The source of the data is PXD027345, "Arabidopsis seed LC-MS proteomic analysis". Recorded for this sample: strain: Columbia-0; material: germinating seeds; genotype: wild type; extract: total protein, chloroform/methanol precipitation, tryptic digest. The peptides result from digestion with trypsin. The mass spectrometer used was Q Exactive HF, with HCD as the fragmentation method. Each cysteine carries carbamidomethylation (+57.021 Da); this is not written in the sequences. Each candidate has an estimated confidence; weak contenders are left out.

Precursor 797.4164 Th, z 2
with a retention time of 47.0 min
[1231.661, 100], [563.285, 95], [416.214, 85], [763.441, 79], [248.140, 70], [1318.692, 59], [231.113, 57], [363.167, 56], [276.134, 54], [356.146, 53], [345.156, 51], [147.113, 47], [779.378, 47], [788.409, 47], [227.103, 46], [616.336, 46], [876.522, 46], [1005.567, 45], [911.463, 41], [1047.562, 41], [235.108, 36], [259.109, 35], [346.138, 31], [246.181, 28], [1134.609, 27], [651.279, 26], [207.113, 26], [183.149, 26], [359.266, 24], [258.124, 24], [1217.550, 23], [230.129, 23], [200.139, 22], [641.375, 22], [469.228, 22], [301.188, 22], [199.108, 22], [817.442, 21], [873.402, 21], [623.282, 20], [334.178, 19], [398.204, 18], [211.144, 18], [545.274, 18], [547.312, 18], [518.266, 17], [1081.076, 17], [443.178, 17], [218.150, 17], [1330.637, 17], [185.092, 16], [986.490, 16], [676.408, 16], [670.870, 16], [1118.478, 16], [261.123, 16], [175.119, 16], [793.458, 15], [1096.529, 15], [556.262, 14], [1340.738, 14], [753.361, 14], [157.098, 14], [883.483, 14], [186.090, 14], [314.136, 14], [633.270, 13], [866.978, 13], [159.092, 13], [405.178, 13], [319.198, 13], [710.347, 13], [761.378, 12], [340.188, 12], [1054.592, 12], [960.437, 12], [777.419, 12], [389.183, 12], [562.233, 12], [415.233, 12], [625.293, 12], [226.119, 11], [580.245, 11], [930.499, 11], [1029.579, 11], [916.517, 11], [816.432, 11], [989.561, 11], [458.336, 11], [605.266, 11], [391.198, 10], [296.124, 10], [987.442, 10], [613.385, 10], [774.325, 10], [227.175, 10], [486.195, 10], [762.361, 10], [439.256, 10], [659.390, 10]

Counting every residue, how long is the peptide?
Number of residues: 14.

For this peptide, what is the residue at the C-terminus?
The residue is lysine (K).

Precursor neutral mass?
1592.818 Da, obtained as 2 × (m/z − 1.00728).

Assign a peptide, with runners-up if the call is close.
QFSPEEISSMVLVK, 99%

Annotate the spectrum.
147.113 y1; 246.181 y2; 248.140 a2; 258.124 b2-18; 259.109 b2-17; 276.134 b2; 296.124 internal SPE-18; 314.136 internal SPE; 345.156 b3-18; 346.138 b3-17; 356.146 internal PEE; 359.266 y3; 363.167 b3; 405.178 internal SSMV; 443.178 internal SPEE; 458.336 y4; 469.228 internal PEEI; 556.262 internal PEEIS; 616.336 y11^2+; 676.408 y6; 763.441 y7; 788.409 precursor-18^2+; 876.522 y8; 987.442 b9-18; 1005.567 y9; 1118.478 b10-18; 1134.609 y10; 1217.550 b11-18; 1231.661 y11; 1318.692 y12; 1330.637 b12-18

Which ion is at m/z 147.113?
The peak at m/z 147.113 is y1: the last residue (K), charge 1+.

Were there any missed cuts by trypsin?
No missed sites.

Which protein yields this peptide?
Heat shock 70 kDa protein 5 (HSP70-5, Q9S9N1), residues 116 to 129 (other genes whose proteins hold it: 1).